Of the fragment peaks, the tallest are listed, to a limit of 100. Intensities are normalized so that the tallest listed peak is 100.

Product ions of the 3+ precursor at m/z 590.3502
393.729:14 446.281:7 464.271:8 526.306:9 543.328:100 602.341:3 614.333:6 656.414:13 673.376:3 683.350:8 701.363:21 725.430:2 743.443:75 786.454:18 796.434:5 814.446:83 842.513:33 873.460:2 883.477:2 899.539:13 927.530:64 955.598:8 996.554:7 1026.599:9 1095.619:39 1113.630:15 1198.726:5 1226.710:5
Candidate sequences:
1. TGGRIESILVSLPLSAR (prob. 99%)
Mods: none | Calculated monoisotopic mass: 1768.0207 Da | Error: +4.6 ppm | Explained intensity: 93% | Cleavages seen: 7 of 16 | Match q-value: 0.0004
Assignments: b9^2+ = 464.271, y5-17 = 526.306, y5 = 543.328, b6 = 614.333, y6 = 656.414, b7-18 = 683.350, b7 = 701.363, y7-18 = 725.430, y7 = 743.443, a8 = 786.454, b8-18 = 796.434, b8 = 814.446, y8 = 842.513, a9 = 899.539, b9 = 927.530, y9 = 955.598, b10 = 1026.599, b11-18 = 1095.619, b11 = 1113.630, a12 = 1198.726, b12 = 1226.710

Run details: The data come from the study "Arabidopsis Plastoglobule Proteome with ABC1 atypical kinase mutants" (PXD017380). Species of origin: Arabidopsis thaliana. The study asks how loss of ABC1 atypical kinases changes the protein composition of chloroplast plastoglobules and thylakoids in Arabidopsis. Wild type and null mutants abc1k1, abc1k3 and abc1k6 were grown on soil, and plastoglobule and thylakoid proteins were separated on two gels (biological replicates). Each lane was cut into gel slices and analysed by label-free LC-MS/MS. Sample details: strain: Col-0; time: 2.5 weeks growth; medium: soil, 16 hour photoperiod. Enzyme: trypsin. Instrument for these spectra: Q Exactive.